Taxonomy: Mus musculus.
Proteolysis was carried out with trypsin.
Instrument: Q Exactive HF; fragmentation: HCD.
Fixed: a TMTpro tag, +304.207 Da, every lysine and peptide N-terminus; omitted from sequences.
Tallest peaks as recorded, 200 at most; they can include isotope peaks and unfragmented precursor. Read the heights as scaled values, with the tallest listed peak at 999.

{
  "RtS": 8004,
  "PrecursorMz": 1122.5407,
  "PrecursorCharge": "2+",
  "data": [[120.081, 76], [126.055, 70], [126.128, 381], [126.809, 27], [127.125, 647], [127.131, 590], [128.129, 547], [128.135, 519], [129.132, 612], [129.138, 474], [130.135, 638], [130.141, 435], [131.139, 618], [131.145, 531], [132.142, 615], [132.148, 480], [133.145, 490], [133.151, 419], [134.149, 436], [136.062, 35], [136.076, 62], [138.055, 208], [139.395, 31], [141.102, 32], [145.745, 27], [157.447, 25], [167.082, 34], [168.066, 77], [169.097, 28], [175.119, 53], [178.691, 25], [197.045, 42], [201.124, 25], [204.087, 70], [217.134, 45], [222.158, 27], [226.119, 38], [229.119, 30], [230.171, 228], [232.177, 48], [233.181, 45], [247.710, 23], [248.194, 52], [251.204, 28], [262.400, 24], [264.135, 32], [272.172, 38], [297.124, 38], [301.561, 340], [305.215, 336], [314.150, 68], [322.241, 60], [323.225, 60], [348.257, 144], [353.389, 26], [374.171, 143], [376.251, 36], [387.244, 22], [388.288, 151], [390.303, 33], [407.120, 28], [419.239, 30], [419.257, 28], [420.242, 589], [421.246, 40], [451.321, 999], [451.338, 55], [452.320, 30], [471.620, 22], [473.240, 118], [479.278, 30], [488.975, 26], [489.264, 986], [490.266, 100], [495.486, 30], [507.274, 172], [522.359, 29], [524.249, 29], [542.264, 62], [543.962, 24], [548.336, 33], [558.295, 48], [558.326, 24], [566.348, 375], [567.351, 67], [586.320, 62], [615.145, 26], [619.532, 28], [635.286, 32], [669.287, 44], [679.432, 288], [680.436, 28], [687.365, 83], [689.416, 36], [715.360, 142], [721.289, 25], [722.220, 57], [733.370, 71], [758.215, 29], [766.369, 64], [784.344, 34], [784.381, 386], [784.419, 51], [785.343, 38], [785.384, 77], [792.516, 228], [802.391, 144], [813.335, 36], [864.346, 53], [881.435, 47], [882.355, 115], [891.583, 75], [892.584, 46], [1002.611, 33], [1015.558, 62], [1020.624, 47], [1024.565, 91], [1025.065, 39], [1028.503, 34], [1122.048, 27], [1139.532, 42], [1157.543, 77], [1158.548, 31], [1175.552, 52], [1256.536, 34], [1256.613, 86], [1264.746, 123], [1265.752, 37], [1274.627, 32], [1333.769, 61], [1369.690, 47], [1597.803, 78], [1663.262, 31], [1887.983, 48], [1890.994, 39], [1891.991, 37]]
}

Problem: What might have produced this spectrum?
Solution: DS[Phospho]PES[Phospho]PFEVIIDK, secure

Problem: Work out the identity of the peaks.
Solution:
| m/z | ion |
|---|---|
| 451.321 | y(1) |
| 489.264 | b(2)-H3PO4 |
| 127.125 | tag reporter |
| 130.135 | tag reporter |
| 131.139 | tag reporter |
| 132.142 | tag reporter |
| 129.132 | tag reporter |
| 127.131 | tag reporter |
| 420.242 | b(1) |
| 128.129 | tag reporter |
| 131.145 | tag reporter |
| 128.135 | tag reporter |
| 133.145 | tag reporter |
| 132.148 | tag reporter |
| 129.138 | tag reporter |
| 134.149 | tag reporter |
| 130.141 | tag reporter |
| 133.151 | tag reporter |
| 126.128 | tag reporter |
| 566.348 | y(2) |
| 305.215 | tag ion |
| 679.432 | y(3) |
| 792.516 | y(4) |
| 374.171 | int(PFE) |
| 715.360 | b(4)-H3PO4 |
| 1264.746 | y(8) |
| 473.240 | int(PFEV) |
| 882.355 | b(5)-H3PO4 |
| 490.266 | b(2)-H3PO4 isotope |
| 120.081 | Imm-F |
| 891.583 | y(5) |
| 567.351 | y(2) isotope |
| 586.320 | b(3)-H3PO4 |
| 1333.769 | y(9)-H3PO4 |
| 1020.624 | y(6) |
| 892.584 | y(5) isotope |
| 421.246 | b(1) isotope |
| 785.343 | a(4) |
| 1265.752 | y(8) isotope |
| 813.335 | b(4) |
| 548.336 | y(2)-H2O |
| 1002.611 | y(6)-H2O |
| 452.320 | y(1) isotope |
| 229.119 | int(EV) |
| 680.436 | y(3) isotope |
| 201.124 | int(EV-CO) |

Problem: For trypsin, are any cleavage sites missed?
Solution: None were missed.